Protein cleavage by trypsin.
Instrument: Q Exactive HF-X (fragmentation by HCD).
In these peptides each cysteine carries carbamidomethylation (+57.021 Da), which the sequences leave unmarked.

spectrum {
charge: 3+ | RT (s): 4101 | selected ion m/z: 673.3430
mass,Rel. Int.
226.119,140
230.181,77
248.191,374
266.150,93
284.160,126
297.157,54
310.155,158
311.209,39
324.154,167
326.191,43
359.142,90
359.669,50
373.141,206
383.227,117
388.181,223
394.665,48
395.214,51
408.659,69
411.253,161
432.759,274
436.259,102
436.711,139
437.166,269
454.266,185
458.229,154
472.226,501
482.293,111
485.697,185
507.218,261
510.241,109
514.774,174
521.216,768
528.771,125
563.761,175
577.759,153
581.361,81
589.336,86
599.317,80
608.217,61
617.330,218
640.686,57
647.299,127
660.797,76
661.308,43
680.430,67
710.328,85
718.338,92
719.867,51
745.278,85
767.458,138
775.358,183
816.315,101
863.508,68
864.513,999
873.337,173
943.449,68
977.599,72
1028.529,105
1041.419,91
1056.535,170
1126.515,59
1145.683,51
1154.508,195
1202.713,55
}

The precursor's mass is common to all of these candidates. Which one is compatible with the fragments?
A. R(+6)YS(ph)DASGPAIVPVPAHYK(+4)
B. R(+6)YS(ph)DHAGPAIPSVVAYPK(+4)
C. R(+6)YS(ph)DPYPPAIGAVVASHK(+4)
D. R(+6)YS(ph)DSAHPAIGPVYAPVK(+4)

B, that is, R(+6)YS(ph)DHAGPAIPSVVAYPK(+4).

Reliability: firm, 99%
Annotated peaks:
int AGP: 226.119
y_2-H2O: 230.181
y_2: 248.191
int PSV-H2O: 266.150
int PSV: 284.160
int AGPA: 297.157
b_5-H3PO4 2+: 324.154
b_2: 326.191
b_6-H3PO4 2+: 359.669
b_5 2+: 373.141
int PSVV: 383.227
b_7-H3PO4 2+: 388.181
b_3-H3PO4: 395.214
b_6 2+: 408.659
y_3: 411.253
y_8 2+: 432.759
b_8-H3PO4 2+: 436.711
b_7 2+: 437.166
int PSVVA: 454.266
b_9-H3PO4 2+: 472.226
y_4: 482.293
b_8 2+: 485.697
b_4-H3PO4: 510.241
b_9 2+: 521.216
b_10-H3PO4 2+: 528.771
b_10 2+: 577.759
y_5: 581.361
b_4: 608.217
int PSVVAY: 617.330
precursor-H3PO4 3+: 640.686
b_5-H3PO4: 647.299
b_12-H2O 2+: 660.797
y_6: 680.430
b_13-H2O 2+: 710.328
b_6-H3PO4: 718.338
b_5: 745.278
y_7: 767.458
b_7-H3PO4: 775.358
b_6: 816.315
y_8: 864.513
b_7: 873.337
b_9-H3PO4: 943.449
y_9: 977.599
b_9: 1041.419
b_10-H3PO4: 1056.535
a_10: 1126.515
y_11: 1145.683
b_10: 1154.508
y_12: 1202.713